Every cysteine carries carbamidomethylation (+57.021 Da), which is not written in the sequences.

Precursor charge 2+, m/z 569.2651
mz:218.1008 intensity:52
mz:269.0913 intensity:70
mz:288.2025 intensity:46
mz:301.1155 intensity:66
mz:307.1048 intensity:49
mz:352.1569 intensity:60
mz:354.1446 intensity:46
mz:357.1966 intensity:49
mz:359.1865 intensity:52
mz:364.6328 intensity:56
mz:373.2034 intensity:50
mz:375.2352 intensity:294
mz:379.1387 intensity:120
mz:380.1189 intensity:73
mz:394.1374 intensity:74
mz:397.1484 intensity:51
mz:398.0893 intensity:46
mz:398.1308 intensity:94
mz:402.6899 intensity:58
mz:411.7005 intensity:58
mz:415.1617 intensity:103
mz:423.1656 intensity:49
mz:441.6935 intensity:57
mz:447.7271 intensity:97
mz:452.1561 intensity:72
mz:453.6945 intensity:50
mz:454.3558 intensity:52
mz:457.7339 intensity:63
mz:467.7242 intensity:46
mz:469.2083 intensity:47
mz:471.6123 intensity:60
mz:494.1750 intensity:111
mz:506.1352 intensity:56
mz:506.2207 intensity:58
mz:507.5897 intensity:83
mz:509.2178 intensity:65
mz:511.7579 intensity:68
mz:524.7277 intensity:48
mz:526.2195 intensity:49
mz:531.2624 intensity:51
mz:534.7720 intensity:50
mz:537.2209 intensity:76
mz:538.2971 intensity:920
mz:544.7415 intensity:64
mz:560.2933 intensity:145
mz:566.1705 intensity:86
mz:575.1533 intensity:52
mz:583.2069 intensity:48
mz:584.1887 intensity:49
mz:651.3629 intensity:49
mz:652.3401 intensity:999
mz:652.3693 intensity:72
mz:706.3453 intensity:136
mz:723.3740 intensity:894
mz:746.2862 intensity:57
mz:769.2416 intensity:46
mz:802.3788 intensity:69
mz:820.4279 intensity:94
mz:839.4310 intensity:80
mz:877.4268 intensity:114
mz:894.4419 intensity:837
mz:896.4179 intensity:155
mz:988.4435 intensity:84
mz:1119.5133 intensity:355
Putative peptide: GGEGNANYSIR, 99%
Modifications: none; Precursor error: -4.7 ppm; Share of listed intensity explained: 55%; Taxon: Caulobacter vibrioides; Measured neutral mass: 1136.516 Da; Specificity: one end was not made by the enzyme
Identified fragments: 288.2025 = y2; 301.1155 = b4; 375.2352 = y3; 397.1484 = b5-H2O; 398.1308 = b5-NH3; 415.1617 = b5; 447.7271 = y8(2+); 538.2971 = y4; 583.2069 = b7-NH3; 652.3401 = y5; 706.3453 = y6-NH3; 723.3740 = y6; 894.4419 = y8

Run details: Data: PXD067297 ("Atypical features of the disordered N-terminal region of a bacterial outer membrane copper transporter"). The sample was obtained from Caulobacter vibrioides NA1000. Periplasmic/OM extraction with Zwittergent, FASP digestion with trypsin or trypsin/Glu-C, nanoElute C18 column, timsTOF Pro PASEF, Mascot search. Enzyme used for proteolysis: trypsin. These spectra were measured on timsTOF Pro.